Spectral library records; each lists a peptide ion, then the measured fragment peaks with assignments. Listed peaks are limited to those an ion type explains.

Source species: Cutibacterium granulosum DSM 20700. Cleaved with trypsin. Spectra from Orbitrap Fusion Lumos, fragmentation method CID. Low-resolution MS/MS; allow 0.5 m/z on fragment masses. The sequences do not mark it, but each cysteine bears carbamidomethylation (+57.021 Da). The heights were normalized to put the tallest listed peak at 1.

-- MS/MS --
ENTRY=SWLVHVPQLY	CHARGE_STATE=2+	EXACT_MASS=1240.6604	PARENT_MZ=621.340
Mass	Intensity	Annotation
274.14	0.58	b(2)
295.10	0.16	y(2)
486.32	0.36	b(4)
487.28	0.15	b(4) isotope
520.30	0.45	y(4)
530.85	1.00	b(9)++
605.35	0.22	b(5)-H2O
612.67	0.35	precursor-H2O++
722.42	0.77	b(6)
723.45	0.17	b(6) isotope
756.46	0.27	y(6)
855.52	0.23	y(7)
947.55	0.60	b(8)
948.61	0.27	b(8) isotope
968.66	0.43	y(8)
969.51	0.11	y(8) isotope
1060.68	0.29	b(9)
Reliability: 99%